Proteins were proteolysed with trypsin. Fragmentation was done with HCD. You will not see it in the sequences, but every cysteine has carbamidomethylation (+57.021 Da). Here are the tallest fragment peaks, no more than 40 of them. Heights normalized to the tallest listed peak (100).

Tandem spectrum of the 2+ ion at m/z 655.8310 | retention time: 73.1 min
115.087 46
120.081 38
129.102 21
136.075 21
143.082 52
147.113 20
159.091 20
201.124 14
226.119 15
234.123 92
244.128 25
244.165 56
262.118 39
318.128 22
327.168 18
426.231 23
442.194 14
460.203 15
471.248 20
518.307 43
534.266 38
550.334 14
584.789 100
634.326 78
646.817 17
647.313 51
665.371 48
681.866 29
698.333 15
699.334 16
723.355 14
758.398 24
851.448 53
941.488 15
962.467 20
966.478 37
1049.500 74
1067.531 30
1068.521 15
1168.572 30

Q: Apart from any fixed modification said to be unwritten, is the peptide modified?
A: Yes. Modification list: carbamylation on the N-terminus.

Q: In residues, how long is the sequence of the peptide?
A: Its length is 10 residues.

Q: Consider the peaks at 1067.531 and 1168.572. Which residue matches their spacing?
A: It works out to 101.041, which fits threonine (T) (residue mass 101.048).

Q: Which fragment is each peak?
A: 584.79 (y(9)²⁺), 851.45 (y(6)), 143.08 (b(1)), 647.31 (precursor-NH3²⁺), 665.37 (y(5)), 115.09 (a(1)), 518.31 (y(4)), 120.08 (Imm-F), 534.27 (y(8)²⁺), 966.48 (y(7)), 1168.57 (y(9)), 1067.53 (y(8)), 244.13 (b(2)), 426.23 (y(6)²⁺), 318.13 (internal TTD), 129.10 (y(1)-H2O), 147.11 (y(1)), 159.09 (Imm-W), 327.17 (b(3)-H2O), 646.82 (precursor-H2O²⁺), 226.12 (b(2)-H2O), 460.20 (b(4)), 442.19 (b(4)-H2O)

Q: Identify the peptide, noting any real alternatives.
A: [+43.0058]-VTTDWFSQRK (confidence 99%)

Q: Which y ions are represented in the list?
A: y1, y4, y5, y6, y7, y8 and y9.